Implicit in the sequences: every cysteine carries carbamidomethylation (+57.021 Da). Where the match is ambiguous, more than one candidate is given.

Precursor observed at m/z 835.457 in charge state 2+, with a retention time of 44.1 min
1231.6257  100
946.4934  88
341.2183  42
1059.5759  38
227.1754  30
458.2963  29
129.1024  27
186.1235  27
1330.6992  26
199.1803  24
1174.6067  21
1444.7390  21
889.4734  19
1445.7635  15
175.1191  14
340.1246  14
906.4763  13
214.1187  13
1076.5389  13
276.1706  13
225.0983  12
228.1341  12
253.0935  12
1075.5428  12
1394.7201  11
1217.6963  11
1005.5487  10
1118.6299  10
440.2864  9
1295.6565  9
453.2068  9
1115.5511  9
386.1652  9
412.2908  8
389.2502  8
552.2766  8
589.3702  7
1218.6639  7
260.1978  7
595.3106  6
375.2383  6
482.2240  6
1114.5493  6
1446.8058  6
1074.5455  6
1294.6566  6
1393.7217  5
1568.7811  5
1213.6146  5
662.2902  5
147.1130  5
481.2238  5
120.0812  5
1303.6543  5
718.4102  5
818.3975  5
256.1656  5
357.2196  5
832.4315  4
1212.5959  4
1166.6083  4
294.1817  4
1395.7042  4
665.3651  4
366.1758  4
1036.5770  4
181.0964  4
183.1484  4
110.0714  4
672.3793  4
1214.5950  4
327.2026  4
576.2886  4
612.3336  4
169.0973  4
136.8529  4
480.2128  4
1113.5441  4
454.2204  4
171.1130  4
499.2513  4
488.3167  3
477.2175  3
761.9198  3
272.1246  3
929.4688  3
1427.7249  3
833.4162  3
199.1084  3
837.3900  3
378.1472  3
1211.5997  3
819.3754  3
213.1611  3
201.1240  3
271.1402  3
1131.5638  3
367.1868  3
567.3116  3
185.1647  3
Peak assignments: {"175.1191": "y1", "672.3793": "y7", "906.4763": "y9", "1005.5487": "y10", "1118.6299": "y11", "1217.6963": "y12", "225.0983": "b2", "340.1246": "b3", "453.2068": "b4", "552.2766": "b5", "665.3651": "b6", "110.0714": "immonium H"}
Suggested sequence: SHDIVLVAYGALGAQR
Posterior probability: 75%
Close rivals: SHDIVLVAFGALGSQR (10%)
Precursor neutral mass: 1668.899 Da

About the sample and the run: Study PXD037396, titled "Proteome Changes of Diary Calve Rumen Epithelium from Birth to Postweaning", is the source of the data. Material from Bos taurus was analysed. Proteolysis was carried out with trypsin. Fragmentation was carried out by HCD, with Q Exactive HF as the instrument.